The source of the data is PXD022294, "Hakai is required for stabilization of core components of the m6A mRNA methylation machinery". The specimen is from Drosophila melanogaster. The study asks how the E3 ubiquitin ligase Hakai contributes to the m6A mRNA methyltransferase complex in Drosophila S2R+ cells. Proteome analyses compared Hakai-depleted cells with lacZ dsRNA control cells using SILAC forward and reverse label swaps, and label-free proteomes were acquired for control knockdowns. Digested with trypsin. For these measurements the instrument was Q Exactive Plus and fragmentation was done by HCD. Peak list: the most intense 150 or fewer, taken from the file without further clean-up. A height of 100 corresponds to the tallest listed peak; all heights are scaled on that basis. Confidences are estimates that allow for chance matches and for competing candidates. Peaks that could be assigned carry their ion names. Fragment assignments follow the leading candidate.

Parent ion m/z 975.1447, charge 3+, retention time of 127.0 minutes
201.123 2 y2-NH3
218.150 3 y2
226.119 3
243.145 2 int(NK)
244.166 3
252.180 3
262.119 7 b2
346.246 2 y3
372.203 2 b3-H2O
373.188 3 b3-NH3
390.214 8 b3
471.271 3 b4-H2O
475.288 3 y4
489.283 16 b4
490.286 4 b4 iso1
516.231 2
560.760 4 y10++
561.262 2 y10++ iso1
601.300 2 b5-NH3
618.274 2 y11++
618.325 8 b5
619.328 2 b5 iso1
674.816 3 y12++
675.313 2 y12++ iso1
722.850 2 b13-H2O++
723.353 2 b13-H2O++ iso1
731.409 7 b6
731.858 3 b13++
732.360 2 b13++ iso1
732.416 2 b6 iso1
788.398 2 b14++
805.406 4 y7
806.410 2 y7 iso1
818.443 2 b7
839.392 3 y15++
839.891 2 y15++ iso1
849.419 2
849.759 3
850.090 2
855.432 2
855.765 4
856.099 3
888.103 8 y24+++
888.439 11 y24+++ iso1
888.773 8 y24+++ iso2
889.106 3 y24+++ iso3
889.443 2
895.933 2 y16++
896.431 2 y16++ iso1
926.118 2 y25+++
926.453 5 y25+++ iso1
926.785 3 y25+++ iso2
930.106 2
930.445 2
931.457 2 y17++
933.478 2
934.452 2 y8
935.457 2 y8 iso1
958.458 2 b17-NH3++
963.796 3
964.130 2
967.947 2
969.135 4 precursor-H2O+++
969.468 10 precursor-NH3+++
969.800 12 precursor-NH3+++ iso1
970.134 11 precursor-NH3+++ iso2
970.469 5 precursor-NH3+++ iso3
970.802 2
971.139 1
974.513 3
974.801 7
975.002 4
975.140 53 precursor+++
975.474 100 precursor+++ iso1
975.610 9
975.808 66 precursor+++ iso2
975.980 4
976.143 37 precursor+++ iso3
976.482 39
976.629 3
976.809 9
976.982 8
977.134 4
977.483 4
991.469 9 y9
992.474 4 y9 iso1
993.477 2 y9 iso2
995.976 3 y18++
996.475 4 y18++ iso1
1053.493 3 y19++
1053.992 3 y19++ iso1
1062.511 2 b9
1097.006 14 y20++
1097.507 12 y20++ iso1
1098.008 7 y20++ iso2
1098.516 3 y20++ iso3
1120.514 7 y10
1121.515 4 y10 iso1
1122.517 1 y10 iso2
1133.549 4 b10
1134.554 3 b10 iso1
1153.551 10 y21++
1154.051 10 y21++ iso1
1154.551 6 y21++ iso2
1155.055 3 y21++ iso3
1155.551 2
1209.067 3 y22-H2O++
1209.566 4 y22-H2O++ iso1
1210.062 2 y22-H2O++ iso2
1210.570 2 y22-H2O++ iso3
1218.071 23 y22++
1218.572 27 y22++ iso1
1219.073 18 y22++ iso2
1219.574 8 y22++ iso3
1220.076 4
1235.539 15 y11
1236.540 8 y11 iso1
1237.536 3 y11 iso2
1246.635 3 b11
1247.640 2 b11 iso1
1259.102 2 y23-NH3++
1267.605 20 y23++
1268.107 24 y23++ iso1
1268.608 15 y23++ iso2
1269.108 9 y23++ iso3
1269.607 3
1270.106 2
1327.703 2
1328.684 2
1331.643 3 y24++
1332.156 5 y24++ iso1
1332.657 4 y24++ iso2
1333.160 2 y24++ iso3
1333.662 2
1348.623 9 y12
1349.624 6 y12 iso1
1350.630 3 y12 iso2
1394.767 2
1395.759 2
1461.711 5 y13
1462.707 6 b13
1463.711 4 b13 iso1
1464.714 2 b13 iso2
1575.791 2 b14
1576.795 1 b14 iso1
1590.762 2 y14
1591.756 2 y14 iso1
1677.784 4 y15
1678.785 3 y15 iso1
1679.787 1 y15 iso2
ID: FNKVEISDEALSELLDEGENSEEKAK
Conf.: 99%
Precursor error: +4.8 ppm; Matched intensity: 84%; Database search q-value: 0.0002; Organism: Drosophila melanogaster